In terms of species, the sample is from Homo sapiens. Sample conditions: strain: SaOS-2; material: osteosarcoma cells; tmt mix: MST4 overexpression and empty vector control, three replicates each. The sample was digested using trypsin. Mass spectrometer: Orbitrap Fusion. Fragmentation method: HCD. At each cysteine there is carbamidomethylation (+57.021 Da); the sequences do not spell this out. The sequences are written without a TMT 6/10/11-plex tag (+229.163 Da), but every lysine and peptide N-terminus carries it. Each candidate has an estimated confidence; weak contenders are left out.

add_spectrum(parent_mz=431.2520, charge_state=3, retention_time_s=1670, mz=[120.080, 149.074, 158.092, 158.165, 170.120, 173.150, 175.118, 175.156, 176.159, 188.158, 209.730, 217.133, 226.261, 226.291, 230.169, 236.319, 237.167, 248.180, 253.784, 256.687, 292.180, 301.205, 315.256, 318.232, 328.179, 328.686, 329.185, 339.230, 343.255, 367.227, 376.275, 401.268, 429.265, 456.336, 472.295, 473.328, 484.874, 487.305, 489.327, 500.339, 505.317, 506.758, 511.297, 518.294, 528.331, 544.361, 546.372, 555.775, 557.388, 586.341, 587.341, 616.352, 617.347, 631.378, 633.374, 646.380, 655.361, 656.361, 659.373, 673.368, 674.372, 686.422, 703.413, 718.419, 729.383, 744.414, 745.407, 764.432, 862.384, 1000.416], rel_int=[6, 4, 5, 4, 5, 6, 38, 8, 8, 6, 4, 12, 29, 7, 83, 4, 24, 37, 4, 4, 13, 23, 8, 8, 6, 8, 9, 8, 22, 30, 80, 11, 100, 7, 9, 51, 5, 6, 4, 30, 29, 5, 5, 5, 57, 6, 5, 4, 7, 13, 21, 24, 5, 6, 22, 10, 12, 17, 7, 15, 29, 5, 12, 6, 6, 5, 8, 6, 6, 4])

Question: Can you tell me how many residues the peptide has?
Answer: It has 7 residues.

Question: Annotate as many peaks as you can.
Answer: 230.17: cleaved tag, 301.21: b1, 376.28: y1, 401.27: a2, 429.27: b2, 487.31: y2-H2O, 500.34: a3, 505.32: y2, 528.33: b3, 616.35: y3-NH3, 631.38: a4, 633.37: y3, 659.37: b4

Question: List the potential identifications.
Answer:
1. AQVMQEK (99%)

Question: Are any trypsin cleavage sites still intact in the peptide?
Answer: None present.

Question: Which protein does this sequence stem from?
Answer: Coiled-coil domain-containing protein 127 (CCDC127, Q96BQ5), residues 125 to 131.

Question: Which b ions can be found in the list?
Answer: b1, b2, b3 and b4.

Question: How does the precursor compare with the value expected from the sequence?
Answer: By calculation the m/z is 431.2530, which means an error of -2.3 ppm.